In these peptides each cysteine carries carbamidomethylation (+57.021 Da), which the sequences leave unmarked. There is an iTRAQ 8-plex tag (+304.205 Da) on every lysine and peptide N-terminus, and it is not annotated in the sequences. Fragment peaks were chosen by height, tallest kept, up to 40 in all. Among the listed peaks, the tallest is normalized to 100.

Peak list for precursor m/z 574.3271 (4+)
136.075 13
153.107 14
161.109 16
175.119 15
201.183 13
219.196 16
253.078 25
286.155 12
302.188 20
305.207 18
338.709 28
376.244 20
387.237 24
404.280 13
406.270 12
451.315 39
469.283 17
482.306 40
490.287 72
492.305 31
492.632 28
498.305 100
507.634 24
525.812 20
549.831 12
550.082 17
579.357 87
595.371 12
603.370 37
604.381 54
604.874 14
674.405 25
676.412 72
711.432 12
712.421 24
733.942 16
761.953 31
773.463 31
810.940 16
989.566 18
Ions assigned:
- y1, 175.119
- y4, 482.306
- y5, 579.357
- y6, 676.412
- y6++, 338.709
- y7, 773.463
- y7++, 387.237
- y11++, 810.940
- b1, 376.244
- b2, 490.287
- b3, 603.370
- b4, 674.405
- b6++, 604.381
- y9-H3PO4, 989.566
- y10-H3PO4++, 711.432
- y11-H3PO4++, 761.953
- b6-H2O++, 595.371
- b8-H3PO4++, 712.421
- p-H3PO4++++, 549.831
- p-H3PO4++++ M+1, 550.082
Peptide matches: {"ANLATKFS[Phospho]PPPPLPR": "99%"}
Chemical formula: C89[13C]14H169N26[15N]2O28P | Mass error: -0.7 ppm | Intensity explained: 59% | Backbone bonds with an ion: 10 of 14 | Source protein: Uncharacterized protein (PHATRDRAFT_45002, B7FV86) | Species: Phaeodactylum tricornutum | Neutral mass: 2293.279 Da

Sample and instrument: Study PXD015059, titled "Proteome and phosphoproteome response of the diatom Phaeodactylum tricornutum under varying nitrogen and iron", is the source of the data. Sample from Phaeodactylum tricornutum. Sample conditions: material: cells. The proteins had been digested by trypsin. Spectra from LTQ Orbitrap Velos.